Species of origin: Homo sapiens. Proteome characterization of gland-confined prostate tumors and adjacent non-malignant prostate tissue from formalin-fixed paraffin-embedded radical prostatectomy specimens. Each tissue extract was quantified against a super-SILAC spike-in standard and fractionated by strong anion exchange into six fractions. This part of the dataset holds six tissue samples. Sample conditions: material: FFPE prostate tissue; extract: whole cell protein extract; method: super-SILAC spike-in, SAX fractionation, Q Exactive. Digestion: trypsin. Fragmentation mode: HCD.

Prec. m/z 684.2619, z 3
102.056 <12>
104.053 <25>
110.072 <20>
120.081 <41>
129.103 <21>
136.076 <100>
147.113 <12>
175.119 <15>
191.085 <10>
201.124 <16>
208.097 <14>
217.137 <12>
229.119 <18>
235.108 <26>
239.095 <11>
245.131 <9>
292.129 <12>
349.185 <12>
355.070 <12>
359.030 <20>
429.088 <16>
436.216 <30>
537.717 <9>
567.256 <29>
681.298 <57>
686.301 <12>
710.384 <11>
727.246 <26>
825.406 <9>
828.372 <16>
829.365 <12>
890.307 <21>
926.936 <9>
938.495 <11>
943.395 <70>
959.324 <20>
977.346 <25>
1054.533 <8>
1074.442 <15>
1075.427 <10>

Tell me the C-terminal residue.
That is arginine (R).

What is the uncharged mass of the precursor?
By the relation M = (m/z − 1.00728) × 3, M is 2049.764 Da.

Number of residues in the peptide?
19 residues in total.

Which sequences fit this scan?
GGHMDDGGYSMN(+0.98)FNMSSSR (confidence 0.98)

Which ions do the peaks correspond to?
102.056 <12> n/a
104.053 <25> immonium M
110.072 <20> immonium H
120.081 <41> immonium F
129.103 <21> n/a
136.076 <100> immonium Y
147.113 <12> n/a
175.119 <15> y1
191.085 <10> n/a
201.124 <16> n/a
208.097 <14> n/a
217.137 <12> n/a
229.119 <18> n/a
235.108 <26> n/a
239.095 <11> n/a
245.131 <9> n/a
292.129 <12> n/a
349.185 <12> y3
355.070 <12> n/a
359.030 <20> n/a
429.088 <16> n/a
436.216 <30> y4
537.717 <9> y9(2+)
567.256 <29> y5
681.298 <57> y6
686.301 <12> n/a
710.384 <11> n/a
727.246 <26> b8
825.406 <9> n/a
828.372 <16> y7
829.365 <12> n/a
890.307 <21> b9
926.936 <9> n/a
938.495 <11> n/a
943.395 <70> y8
959.324 <20> b10-H2O
977.346 <25> b10
1054.533 <8> n/a
1074.442 <15> y9
1075.427 <10> n/a